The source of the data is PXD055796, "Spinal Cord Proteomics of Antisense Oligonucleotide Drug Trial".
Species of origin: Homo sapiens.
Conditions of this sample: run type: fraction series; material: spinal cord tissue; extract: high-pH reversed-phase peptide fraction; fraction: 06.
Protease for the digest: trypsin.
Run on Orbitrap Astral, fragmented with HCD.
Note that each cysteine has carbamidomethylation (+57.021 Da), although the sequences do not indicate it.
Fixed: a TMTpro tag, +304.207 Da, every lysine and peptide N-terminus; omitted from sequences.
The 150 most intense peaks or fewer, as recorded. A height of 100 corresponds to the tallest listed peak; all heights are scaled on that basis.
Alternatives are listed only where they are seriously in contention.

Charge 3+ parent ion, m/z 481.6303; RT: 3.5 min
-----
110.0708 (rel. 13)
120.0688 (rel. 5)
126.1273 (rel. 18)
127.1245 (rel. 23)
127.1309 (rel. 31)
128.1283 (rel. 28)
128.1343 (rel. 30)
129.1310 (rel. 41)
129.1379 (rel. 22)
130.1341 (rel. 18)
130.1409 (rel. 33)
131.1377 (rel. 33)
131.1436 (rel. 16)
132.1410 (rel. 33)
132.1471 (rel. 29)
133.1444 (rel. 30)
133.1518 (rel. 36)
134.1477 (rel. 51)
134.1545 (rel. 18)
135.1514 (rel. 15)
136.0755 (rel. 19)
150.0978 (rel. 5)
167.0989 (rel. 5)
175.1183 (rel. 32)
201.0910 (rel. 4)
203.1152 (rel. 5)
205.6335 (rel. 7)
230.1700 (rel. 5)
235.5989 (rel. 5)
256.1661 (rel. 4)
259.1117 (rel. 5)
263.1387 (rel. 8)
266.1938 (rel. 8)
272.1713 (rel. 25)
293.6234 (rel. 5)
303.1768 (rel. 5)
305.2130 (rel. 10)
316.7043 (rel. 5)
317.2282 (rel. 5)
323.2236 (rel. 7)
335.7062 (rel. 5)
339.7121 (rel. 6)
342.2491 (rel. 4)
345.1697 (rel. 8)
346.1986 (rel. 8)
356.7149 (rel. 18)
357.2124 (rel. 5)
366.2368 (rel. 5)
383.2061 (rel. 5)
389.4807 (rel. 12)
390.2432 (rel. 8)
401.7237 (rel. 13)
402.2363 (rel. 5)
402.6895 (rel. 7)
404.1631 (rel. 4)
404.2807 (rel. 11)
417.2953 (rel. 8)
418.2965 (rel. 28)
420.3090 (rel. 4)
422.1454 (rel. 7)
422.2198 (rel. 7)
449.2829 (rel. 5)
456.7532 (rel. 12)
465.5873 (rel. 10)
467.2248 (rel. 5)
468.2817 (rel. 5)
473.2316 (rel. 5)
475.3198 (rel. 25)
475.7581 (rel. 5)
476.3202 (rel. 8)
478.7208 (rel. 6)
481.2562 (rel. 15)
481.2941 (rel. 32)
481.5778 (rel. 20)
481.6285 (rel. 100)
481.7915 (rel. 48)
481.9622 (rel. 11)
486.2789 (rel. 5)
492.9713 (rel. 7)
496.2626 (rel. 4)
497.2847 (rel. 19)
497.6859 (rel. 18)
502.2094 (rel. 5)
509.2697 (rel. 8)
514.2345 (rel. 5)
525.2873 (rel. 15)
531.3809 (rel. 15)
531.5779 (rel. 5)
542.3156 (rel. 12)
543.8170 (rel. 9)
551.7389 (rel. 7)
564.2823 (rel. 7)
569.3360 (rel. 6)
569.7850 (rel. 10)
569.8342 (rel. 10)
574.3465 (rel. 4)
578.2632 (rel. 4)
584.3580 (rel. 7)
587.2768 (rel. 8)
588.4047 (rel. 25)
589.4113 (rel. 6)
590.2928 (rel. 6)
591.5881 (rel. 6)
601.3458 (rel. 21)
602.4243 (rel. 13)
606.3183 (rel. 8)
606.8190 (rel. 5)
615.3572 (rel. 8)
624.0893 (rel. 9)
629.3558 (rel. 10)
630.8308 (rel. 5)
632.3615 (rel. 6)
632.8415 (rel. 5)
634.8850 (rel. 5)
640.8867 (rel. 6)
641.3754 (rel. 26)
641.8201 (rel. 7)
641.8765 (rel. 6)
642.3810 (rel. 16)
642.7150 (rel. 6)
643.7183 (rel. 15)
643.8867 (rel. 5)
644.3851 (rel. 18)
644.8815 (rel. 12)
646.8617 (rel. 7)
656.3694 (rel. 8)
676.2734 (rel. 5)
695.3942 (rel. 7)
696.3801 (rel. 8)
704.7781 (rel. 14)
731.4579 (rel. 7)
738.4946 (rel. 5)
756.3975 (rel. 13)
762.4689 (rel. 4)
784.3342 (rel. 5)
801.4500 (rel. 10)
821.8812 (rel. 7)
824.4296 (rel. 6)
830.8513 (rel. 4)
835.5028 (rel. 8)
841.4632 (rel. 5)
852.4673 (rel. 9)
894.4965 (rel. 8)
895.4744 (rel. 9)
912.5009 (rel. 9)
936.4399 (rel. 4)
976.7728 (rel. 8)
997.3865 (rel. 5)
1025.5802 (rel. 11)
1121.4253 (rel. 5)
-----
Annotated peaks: 175.1183 is y1, 272.1713 is y2, 542.3156 is y4, 356.7149 is y6(2+), 841.4632 is y7, 912.5009 is y8, 456.7532 is y8(2+), 1025.5802 is y9, 418.2965 is b1, 531.3809 is b2, 602.4243 is b3, 731.4579 is b4, 634.8850 is b9(2+), 525.2873 is y4-NH3, 695.3942 is y6-NH3, 824.4296 is y7-NH3, 894.4965 is y8-H2O, 895.4744 is y8-NH3, 481.6285 is precursor(3+), 305.2130 is cleaved tag, 126.1273 is reporter ion, 127.1245 is reporter ion, 127.1309 is reporter ion, 128.1283 is reporter ion, 128.1343 is reporter ion, 129.1310 is reporter ion, 129.1379 is reporter ion, 130.1341 is reporter ion, 130.1409 is reporter ion, 131.1377 is reporter ion, 131.1436 is reporter ion, 132.1410 is reporter ion, 132.1471 is reporter ion, 133.1444 is reporter ion, 133.1518 is reporter ion, 134.1477 is reporter ion, 134.1545 is reporter ion, 135.1514 is reporter ion, 481.9622 is precursor(3+)+i
First choice: LLAEGINRPR (99%)
PTMs: only the fixed ones; Elemental formula: C57[13C]7H112N18[15N]2O17; Monoisotopic mass: 1441.8690 Da; Precursor mass error: +0.1 ppm; From protein: DNA topoisomerase 3-beta-1 (TOP3B, O95985); Residues: 370-379; Organism: Homo sapiens; Observed mass: 1441.869 Da; Order taken from the database: G5-I6, N7-R8